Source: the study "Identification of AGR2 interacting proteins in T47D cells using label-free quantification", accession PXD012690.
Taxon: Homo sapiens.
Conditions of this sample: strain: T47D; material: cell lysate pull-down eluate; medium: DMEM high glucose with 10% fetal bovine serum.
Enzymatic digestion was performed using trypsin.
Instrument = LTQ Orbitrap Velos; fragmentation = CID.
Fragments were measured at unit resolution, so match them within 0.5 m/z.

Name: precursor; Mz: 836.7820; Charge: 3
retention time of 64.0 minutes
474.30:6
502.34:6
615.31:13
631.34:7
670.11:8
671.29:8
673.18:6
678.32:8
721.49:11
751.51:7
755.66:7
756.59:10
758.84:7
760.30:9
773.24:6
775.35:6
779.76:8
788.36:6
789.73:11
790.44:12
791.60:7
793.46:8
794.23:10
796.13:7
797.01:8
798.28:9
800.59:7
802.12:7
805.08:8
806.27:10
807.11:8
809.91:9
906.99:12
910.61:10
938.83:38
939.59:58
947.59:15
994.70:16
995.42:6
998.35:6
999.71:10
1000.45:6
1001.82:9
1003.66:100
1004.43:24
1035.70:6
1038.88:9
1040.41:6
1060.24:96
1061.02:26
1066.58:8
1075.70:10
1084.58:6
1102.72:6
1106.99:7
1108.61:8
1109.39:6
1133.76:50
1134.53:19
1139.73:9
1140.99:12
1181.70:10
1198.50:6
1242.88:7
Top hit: AGLFLEGQIHPELEGVEIVISEK as its M+1 isotope
Est. probability: 85%
Alternative assignments: other - 15%
Modified residues: none | Share of listed intensity explained: 41% | Precursor neutral mass: 2507.324 Da (M+1 peak)
Fragment matches:
474.30:6 (?)
502.34:6 (b5)
615.31:13 (?)
631.34:7 (b6)
670.11:8 (?)
671.29:8 (?)
673.18:6 (y12++)
678.32:8 (?)
721.49:11 (y13++)
751.51:7 (?)
755.66:7 (?)
756.59:10 (?)
758.84:7 (?)
760.30:9 (?)
773.24:6 (?)
775.35:6 (?)
779.76:8 (?)
788.36:6 (?)
789.73:11 (?)
790.44:12 (?)
791.60:7 (?)
793.46:8 (?)
794.23:10 (?)
796.13:7 (?)
797.01:8 (?)
798.28:9 (?)
800.59:7 (?)
802.12:7 (?)
805.08:8 (?)
806.27:10 (?)
807.11:8 (?)
809.91:9 (?)
906.99:12 (?)
910.61:10 (y16++ or b17++)
938.83:38 (y17++)
939.59:58 (?)
947.59:15 (?)
994.70:16 (y18-H2O++)
995.42:6 (?)
998.35:6 (?)
999.71:10 (?)
1000.45:6 (?)
1001.82:9 (?)
1003.66:100 (y18++)
1004.43:24 (?)
1035.70:6 (?)
1038.88:9 (?)
1040.41:6 (?)
1060.24:96 (y19++)
1061.02:26 (?)
1066.58:8 (b10)
1075.70:10 (?)
1084.58:6 (y10-H2O)
1102.72:6 (y10)
1106.99:7 (?)
1108.61:8 (?)
1109.39:6 (?)
1133.76:50 (y20++)
1134.53:19 (?)
1139.73:9 (?)
1140.99:12 (?)
1181.70:10 (?)
1198.50:6 (?)
1242.88:7 (?)